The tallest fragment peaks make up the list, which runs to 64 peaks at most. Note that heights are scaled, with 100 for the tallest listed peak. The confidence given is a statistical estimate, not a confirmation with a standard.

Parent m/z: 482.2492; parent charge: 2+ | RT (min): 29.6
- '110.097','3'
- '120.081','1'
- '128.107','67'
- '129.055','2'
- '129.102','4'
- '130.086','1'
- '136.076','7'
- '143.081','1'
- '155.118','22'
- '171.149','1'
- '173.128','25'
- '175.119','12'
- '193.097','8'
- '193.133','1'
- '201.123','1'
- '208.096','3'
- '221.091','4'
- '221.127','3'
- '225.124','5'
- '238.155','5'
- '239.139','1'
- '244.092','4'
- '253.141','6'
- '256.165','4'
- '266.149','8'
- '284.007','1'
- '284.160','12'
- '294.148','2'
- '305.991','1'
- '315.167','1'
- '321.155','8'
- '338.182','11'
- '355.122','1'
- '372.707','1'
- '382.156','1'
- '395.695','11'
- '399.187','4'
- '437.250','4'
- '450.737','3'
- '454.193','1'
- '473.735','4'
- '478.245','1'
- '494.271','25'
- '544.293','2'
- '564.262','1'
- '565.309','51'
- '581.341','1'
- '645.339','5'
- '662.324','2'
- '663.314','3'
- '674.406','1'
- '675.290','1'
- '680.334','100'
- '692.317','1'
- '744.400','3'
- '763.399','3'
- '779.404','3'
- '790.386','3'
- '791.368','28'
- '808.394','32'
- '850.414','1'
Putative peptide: [+42.0106]-LQDAGVYR (0.99)
Modifications: acetylation on the N-terminus; Theoretical neutral mass: 962.4821 Da; Precursor mass error: +1.8 ppm; Cleavages seen: 7 of 7; Precursor neutral mass: 962.484 Da; Residues the ladder does not order: none
Ion assignments: y6+ (680.334), a1+ (128.107), y5+ (565.309), y7+ (808.394), y7-NH3+ (791.368), y4+ (494.271), b2+ (284.160), y1+ (175.119), y2+ (338.182), y7-H2O++ (395.695), y2-NH3+ (321.155), b2-H2O+ (266.149), imm(Y) (136.076), b3+ (399.187), y3+ (437.250), precursor-NH3++ (473.735), internal QD (244.092), a2+ (256.165), y6-NH3+ (663.314), y7-H2O+ (790.386), y6-H2O+ (662.324)

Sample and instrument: The sample analysed here came from Homo sapiens. Protease used: trypsin. For these spectra the fragmentation method was HCD.